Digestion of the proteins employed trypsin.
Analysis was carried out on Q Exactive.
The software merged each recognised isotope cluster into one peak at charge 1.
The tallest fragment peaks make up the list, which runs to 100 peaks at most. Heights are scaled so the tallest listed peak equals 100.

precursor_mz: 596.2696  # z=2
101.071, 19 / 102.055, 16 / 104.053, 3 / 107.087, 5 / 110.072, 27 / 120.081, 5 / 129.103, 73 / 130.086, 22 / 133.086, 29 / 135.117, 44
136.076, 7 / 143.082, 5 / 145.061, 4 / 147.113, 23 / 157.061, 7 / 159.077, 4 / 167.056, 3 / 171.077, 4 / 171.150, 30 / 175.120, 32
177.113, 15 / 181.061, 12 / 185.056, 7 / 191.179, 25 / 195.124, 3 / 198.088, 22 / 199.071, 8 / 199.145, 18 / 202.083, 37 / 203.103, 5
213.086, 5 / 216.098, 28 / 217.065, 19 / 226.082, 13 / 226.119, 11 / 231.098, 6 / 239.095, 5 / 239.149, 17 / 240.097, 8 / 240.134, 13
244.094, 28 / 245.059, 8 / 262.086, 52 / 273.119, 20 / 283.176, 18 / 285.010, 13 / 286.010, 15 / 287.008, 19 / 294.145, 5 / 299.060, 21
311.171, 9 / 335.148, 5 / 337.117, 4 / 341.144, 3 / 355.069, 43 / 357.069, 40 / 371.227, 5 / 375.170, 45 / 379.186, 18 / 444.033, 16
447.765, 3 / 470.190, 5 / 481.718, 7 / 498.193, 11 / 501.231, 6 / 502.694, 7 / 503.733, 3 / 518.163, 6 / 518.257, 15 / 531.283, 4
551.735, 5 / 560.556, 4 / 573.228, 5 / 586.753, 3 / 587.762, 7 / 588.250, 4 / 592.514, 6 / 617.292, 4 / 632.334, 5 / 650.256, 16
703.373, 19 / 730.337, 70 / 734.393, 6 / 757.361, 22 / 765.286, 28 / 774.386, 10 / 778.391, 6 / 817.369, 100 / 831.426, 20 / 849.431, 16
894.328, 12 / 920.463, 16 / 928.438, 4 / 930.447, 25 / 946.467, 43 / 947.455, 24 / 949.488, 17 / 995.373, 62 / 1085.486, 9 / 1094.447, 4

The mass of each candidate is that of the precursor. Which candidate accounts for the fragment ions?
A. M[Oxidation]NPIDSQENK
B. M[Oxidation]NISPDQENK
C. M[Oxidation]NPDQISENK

It is B, M[Oxidation]NISPDQENK. Count the b and y ions that match: 4 for A, 7 for B and 3 for C.

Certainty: confident, 99%
Assignments: 101.071 -> Q immonium; 102.055 -> E immonium; 104.053 -> M immonium; 129.103 -> y_1-18; 130.086 -> y_1-17; 147.113 -> y_1; 198.088 -> b_2-64; 245.059 -> b_2-17; 262.086 -> b_2; 311.171 -> b_3-64; 341.144 -> internal PDQ; 375.170 -> b_3; 470.190 -> internal PDQE; 501.231 -> y_4-17; 518.257 -> y_4; 587.762 -> precursor-17(2+); 730.337 -> y_6; 817.369 -> y_7; 930.447 -> y_8